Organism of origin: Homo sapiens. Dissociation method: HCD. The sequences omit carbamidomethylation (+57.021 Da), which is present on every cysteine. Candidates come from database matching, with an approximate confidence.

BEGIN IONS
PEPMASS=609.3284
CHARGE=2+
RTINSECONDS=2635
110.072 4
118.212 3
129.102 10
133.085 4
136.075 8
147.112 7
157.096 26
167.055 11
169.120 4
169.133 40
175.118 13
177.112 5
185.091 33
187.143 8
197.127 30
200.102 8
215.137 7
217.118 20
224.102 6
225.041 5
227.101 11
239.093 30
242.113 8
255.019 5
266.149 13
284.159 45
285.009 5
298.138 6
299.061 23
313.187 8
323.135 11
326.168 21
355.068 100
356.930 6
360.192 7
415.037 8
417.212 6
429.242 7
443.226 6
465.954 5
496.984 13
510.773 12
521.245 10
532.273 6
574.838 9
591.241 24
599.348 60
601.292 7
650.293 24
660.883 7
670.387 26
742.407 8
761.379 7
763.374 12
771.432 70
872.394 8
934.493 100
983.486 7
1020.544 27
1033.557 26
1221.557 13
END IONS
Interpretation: SPVYTAPEVVR
Confidence: 99%
Lower-ranked matches: none found
Modifications: none | Elemental formula: C55H88N14O17 | Monoisotopic mass: 1216.6452 Da | Precursor error: -2.4 ppm | Intensity explained: 52% | Bonds covered: 6 of 10 | Protein match: Serine/threonine-protein kinase ULK4 (ULK4, Q96C45) | Protein positions: 182-192 | Precursor neutral mass: 1216.642 Da
Peak labels:
| m/z | ion |
|---|---|
| 934.49 | y8 |
| 771.43 | y7 |
| 599.35 | y5 |
| 284.16 | b3 |
| 169.13 | int(PV-28) |
| 185.09 | b2 |
| 197.13 | int(PV) |
| 670.39 | y6 |
| 1033.56 | y9 |
| 157.10 | a2 |
| 326.17 | int(PEV) |
| 266.15 | b3-18 |
| 175.12 | y1 |
| 227.10 | int(PE) |
| 136.08 | immonium Y |
| 360.19 | int(PVY) |
| 601.29 | b6-18 |
| 532.27 | int(PVYTA) |
| 298.14 | int(APE) |